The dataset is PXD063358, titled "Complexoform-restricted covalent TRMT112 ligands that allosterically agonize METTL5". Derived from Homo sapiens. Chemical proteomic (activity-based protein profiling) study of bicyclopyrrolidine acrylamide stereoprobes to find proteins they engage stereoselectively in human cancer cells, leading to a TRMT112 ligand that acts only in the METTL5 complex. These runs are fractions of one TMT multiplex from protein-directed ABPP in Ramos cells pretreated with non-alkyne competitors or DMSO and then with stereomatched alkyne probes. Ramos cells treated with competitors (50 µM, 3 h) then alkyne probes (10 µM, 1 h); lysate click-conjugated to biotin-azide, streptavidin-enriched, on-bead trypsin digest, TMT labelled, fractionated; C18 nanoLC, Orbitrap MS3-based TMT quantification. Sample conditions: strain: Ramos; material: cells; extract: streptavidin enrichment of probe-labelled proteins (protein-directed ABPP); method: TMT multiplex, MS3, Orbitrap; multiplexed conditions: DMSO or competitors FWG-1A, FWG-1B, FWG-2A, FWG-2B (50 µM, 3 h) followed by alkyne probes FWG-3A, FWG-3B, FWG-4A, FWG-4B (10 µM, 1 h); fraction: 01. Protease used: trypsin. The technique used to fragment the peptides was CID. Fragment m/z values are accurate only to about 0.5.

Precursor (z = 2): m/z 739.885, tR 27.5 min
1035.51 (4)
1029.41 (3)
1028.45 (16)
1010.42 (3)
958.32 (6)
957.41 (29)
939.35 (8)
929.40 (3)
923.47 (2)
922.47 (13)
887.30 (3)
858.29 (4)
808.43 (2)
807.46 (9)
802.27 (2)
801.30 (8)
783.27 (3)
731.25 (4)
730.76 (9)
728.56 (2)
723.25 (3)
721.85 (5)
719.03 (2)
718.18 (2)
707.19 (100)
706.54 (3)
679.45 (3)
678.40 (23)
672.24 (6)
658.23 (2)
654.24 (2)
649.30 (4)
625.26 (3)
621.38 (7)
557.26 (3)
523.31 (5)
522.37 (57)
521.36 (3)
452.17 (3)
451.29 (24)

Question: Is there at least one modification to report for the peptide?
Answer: Yes. Present: a TMTpro tag on K12.

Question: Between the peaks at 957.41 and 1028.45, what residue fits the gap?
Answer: The observed gap, 71.04, agrees with the residue mass of alanine (A), 71.04.

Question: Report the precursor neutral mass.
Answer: 1477.755 Da; that is (m/z − 1.00728) times 2.

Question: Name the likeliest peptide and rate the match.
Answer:
1. AGGEELDEGVAK(+304.21): near certain

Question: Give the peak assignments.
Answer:
451.29: y_1
452.17: y_1 iso1
522.37: y_2
523.31: y_2 iso1
557.26: b_6
621.38: y_3
654.24: b_7-H2O
672.24: b_7
678.40: y_4
679.45: y_4 iso1
730.76: precursor-H2O²⁺
783.27: b_8-H2O
801.30: b_8
802.27: b_8 iso1
807.46: y_5
808.43: y_5 iso1
858.29: b_9
922.47: y_6
923.47: y_6 iso1
929.40: a_10
939.35: b_10-H2O
957.41: b_10
958.32: b_10 iso1
1010.42: b_11-H2O
1028.45: b_11
1029.41: b_11 iso1
1035.51: y_7

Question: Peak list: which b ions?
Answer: b6, b7, b8, b9, b10 and b11.

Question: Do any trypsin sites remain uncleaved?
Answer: It has none.

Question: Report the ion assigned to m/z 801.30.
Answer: The ion b_8 gives the peak at m/z 801.30; it corresponds to the first 8 residues (AGGEELDE), charge 1+.